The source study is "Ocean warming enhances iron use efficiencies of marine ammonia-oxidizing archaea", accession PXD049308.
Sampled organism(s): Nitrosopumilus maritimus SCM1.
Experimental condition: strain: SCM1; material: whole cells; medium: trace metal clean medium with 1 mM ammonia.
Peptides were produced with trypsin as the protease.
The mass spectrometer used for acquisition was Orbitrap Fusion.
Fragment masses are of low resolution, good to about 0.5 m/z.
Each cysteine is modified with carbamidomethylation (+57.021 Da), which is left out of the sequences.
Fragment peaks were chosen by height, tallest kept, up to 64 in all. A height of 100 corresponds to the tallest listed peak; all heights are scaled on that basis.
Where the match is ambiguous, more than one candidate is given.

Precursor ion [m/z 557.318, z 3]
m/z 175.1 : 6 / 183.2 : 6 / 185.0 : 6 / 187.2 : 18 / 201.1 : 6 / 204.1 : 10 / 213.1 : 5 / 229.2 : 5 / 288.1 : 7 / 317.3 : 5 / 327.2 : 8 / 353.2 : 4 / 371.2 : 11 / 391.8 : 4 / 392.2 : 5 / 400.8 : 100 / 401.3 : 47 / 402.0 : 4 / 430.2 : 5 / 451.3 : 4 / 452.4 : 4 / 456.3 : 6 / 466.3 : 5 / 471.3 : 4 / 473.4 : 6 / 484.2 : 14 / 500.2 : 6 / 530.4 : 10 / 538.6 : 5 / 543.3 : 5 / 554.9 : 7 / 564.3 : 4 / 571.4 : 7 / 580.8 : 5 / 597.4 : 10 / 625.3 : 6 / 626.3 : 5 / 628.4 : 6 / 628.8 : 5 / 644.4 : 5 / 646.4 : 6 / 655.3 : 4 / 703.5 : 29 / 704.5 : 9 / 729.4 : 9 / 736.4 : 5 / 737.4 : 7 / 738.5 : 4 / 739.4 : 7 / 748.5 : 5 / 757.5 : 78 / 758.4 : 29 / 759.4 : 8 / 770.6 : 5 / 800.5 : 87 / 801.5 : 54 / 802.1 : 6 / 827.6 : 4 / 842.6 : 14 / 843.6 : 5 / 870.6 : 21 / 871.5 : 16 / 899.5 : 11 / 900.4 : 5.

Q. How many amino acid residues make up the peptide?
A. 16 residues long.

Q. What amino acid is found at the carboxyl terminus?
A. Lysine, written K.

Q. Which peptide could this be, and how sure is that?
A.
1. KVEITGEIPGSEIIGK - 0.99

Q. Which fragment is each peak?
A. 400.8 -> y8(2+) | 800.5 -> y8 | 757.5 -> b7 | 801.5 -> y8 iso1 | 703.5 -> y7 | 758.4 -> b7 iso1 | 870.6 -> b8 | 187.2 -> y2-NH3 | 484.2 -> b9(2+) | 842.6 -> a8 | 204.1 -> y2 | 729.4 -> a7 | 704.5 -> y7 iso1 | 739.4 -> b7-H2O | 571.4 -> b5 | 646.4 -> y6 | 317.3 -> y3

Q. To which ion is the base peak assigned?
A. m/z 400.8 is due to y8(2+), that is, the last 8 residues (PGSEIIGK), charge 2+.

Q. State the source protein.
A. Leucine--tRNA ligase (leuS, A9A564), residues 266 to 281.

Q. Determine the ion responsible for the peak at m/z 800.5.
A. m/z 800.5 = y8; the last 8 residues (PGSEIIGK), charge 1+.

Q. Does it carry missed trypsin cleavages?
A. The sequence shows 1: after K1.